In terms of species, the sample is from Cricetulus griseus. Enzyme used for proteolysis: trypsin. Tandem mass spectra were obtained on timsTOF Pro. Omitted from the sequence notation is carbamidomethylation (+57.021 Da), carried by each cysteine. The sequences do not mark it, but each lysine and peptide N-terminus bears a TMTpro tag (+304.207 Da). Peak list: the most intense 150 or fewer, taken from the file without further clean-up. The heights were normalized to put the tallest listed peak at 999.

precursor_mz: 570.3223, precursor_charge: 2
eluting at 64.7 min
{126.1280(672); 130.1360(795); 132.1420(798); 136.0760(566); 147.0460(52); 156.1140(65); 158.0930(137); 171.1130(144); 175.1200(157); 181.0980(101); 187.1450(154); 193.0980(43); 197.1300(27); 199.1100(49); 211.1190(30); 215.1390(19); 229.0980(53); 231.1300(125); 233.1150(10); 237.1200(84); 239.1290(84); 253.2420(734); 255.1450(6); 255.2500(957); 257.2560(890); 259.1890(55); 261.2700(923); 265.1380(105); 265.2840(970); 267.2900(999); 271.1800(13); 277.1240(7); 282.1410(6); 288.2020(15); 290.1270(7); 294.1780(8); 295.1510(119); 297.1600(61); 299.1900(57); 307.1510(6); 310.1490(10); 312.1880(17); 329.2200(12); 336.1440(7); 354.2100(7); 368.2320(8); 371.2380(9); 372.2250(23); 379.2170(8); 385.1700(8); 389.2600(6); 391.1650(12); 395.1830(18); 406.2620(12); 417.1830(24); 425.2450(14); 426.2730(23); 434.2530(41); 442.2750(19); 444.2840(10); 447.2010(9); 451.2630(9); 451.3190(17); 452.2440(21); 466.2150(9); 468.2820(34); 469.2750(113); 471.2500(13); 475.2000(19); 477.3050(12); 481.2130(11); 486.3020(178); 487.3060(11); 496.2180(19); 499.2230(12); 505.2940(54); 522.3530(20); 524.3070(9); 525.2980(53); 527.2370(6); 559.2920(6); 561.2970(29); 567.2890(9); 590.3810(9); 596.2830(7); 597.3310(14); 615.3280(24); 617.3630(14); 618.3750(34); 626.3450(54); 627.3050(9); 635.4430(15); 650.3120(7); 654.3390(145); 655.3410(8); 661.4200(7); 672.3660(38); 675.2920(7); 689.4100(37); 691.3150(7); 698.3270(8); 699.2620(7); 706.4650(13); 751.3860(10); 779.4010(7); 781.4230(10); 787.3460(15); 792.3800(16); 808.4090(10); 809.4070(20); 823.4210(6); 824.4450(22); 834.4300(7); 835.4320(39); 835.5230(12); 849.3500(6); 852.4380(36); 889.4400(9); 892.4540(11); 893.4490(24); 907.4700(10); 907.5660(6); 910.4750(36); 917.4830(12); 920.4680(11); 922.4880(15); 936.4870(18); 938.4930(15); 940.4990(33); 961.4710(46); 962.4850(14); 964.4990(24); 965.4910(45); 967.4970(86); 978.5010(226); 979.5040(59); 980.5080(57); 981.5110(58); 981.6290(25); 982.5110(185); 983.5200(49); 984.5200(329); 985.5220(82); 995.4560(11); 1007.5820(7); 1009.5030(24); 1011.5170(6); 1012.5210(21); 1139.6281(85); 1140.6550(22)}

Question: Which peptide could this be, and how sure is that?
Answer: YGEPTLR (confidence 99%)

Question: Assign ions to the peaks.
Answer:
126.1280	reporter ion
130.1360	reporter ion
132.1420	reporter ion
136.0760	immonium Y
158.0930	y1-NH3
175.1200	y1
288.2020	y2
371.2380	y3-H2O
372.2250	y3-NH3
469.2750	y4-NH3
486.3020	y4
487.3060	y4 13C
525.2980	b2
597.3310	y5-H2O
626.3450	a3
654.3390	b3
655.3410	b3 13C
672.3660	y6
751.3860	b4
824.4450	a5
834.4300	b5-H2O
852.4380	b5
1139.6281	prec

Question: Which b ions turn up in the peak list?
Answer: b2, b3, b4 and b5.